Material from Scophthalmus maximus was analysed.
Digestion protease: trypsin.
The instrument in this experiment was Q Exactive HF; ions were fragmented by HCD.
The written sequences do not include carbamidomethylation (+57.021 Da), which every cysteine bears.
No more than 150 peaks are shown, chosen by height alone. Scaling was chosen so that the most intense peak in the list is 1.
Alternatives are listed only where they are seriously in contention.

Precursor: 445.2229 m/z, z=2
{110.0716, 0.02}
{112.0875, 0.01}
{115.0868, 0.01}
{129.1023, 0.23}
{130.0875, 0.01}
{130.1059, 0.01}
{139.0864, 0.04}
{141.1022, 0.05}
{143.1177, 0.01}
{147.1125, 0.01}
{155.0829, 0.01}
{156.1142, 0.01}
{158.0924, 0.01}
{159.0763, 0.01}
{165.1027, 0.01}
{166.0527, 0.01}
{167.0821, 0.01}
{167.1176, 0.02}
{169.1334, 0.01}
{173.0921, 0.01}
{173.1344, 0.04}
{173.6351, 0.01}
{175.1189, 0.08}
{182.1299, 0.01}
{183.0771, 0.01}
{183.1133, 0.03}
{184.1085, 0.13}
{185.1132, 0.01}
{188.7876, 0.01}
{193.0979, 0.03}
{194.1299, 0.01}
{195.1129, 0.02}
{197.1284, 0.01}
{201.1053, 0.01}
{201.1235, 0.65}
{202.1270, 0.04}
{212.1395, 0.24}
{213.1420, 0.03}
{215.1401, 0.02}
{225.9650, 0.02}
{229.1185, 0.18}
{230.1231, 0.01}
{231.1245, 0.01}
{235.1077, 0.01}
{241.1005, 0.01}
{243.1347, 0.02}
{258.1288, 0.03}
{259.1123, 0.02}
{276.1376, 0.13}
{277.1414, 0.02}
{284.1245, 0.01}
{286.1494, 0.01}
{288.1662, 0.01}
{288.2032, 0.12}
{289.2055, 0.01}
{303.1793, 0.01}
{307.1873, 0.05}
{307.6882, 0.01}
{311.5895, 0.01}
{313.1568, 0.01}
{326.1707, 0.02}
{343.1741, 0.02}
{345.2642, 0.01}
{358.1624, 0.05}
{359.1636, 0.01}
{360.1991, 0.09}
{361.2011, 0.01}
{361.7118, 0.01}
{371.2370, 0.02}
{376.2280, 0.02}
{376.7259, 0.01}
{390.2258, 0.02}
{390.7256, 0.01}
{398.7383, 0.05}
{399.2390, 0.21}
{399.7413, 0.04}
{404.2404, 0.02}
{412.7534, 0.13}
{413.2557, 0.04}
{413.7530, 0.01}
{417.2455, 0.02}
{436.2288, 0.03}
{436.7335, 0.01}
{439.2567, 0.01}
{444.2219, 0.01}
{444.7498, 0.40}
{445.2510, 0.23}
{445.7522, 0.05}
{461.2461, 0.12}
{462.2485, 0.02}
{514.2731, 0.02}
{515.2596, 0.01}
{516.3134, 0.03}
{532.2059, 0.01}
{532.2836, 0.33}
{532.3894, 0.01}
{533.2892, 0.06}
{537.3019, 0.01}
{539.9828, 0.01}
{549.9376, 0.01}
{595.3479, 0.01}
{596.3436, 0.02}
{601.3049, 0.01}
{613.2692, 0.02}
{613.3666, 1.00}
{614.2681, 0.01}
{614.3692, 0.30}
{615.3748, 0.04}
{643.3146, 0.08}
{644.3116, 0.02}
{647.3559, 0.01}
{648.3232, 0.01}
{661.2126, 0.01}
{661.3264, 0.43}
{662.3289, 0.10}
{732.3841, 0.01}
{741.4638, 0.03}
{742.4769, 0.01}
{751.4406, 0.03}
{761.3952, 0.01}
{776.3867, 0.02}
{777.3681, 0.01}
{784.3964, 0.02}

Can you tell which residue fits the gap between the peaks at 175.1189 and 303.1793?
For a gap of 128.0604, the match is glutamine (Q), with residue mass 128.0586.

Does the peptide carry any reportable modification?
Modifications to report: none.

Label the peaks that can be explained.
* 112.0875 = imm R-NH3
* 155.0829 = int AT-H2O
* 158.0924 = y1-NH3
* 159.0763 = int TG
* 173.0921 = int AT
* 175.1189 = y1
* 201.1235 = a2
* 202.1270 = a2 M+1
* 215.1401 = int LE-CO
* 229.1185 = b2
* 230.1231 = b2 M+1
* 231.1245 = y4++
* 243.1347 = int LE
* 258.1288 = y5-NH3++
* 286.1494 = y2-NH3
* 303.1793 = y2
* 343.1741 = y3-NH3
* 358.1624 = b3
* 359.1636 = b3 M+1
* 360.1991 = y3
* 361.2011 = y3 M+1
* 461.2461 = y4
* 462.2485 = y4 M+1
* 514.2731 = y5-H2O
* 515.2596 = y5-NH3
* 532.2836 = y5
* 533.2892 = y5 M+1
* 643.3146 = y6-H2O
* 661.3264 = y6
* 662.3289 = y6 M+1

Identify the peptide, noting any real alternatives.
DLEATGQR
Conf.: 99%